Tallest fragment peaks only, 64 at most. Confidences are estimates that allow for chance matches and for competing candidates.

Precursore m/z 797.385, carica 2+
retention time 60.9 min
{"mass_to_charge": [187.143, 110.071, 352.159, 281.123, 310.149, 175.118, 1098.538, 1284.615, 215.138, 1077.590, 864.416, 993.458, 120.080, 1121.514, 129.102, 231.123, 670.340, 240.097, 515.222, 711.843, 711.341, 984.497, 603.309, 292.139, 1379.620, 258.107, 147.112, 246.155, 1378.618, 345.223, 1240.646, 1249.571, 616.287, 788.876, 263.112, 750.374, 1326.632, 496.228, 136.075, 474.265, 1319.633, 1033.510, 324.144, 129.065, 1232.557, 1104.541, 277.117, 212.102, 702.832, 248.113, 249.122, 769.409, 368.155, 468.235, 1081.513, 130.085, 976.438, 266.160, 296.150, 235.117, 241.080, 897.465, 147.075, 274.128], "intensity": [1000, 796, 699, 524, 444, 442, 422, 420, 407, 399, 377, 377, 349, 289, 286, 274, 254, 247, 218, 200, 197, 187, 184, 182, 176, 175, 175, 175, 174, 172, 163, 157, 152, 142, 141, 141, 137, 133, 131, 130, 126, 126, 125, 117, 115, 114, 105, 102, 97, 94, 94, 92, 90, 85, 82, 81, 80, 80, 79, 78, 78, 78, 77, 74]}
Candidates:
* ATHWNSQVGGPFHR [99%]
Modifications: none | Calculated mass: 1592.7597 Da | Intensity explained: 34% | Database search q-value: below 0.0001 | Protein: Desmoplakin b (LOC115591463, A0A671W225) | Measured neutral mass: 1592.755 Da | Stretches of unproven order: A1-T2, G9-H13
Fragment annotation:
m/z 110.071: imm H
m/z 120.080: imm F
m/z 175.118: y1
m/z 212.102: internal GGP
m/z 292.139: b3-H2O
m/z 310.149: b3
m/z 468.235: a4
m/z 496.228: b4
m/z 670.340: y6
m/z 702.832: y12-NH3++
m/z 711.341: y12++
m/z 711.843: y12++ M+1
m/z 769.409: y7
m/z 788.876: parent-NH3++
m/z 897.465: y8
m/z 984.497: y9
m/z 1081.513: y10-NH3
m/z 1098.538: y10
m/z 1284.615: y11

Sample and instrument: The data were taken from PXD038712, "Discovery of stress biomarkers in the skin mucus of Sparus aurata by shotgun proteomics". Organism(s): Sparus aurata. Sample details: material: skin mucus; treatment: hypoxia. The digestion used trypsin. Spectra were acquired on Q Exactive.